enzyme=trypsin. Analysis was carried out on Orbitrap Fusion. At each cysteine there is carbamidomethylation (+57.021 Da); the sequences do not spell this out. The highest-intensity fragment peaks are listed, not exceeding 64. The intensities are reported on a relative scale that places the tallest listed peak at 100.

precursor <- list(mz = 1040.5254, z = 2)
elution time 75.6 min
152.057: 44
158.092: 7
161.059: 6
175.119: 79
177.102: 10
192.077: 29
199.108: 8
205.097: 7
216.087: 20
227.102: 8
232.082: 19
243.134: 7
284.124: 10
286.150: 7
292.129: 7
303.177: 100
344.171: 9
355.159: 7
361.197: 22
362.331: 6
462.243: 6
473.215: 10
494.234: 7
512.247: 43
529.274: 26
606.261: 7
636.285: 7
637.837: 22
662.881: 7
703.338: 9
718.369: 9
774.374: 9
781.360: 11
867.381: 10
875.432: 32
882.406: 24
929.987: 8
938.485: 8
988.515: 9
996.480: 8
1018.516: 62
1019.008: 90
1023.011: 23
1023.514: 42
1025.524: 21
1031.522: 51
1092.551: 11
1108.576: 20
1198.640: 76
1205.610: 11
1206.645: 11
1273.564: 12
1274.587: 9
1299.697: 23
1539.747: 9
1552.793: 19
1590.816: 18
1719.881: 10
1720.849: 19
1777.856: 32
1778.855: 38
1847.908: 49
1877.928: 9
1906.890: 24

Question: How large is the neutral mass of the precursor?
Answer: Evaluating 2 × (m/z − 1.00728) gives 2079.036 Da.

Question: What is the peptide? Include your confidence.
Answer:
#1 GFREYQTPIITASSPEGAR (99%)

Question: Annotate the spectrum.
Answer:
- 158.09: y1-NH3
- 175.12: y1
- 177.10: a2
- 199.11: internal TP
- 205.10: b2
- 227.10: internal PE
- 284.12: internal PEG
- 286.15: y3-NH3
- 292.13: internal YQ
- 303.18: y3
- 344.17: b3-NH3
- 355.16: internal PEGA
- 361.20: b3
- 473.22: b4-NH3
- 512.25: y5-NH3
- 529.27: y5
- 636.29: b5-NH3
- 703.34: y7
- 774.37: y8
- 781.36: b6
- 875.43: y9
- 882.41: b7
- 929.99: y17-NH3^2
- 938.49: y17^2
- 988.52: y10
- 1031.52: p-H2O^2
- 1092.55: b9
- 1198.64: y12
- 1205.61: b10
- 1299.70: y13
- 1590.82: y15
- 1719.88: y16
- 1777.86: b16
- 1778.86: b16 isotope

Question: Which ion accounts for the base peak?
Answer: The m/z 303.177 peak is y3, meaning the last 3 residues (GAR), charge 1+.

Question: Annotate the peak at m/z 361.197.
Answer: mz=361.197; ion=b3; description=the first 3 residues (GFR), charge 1+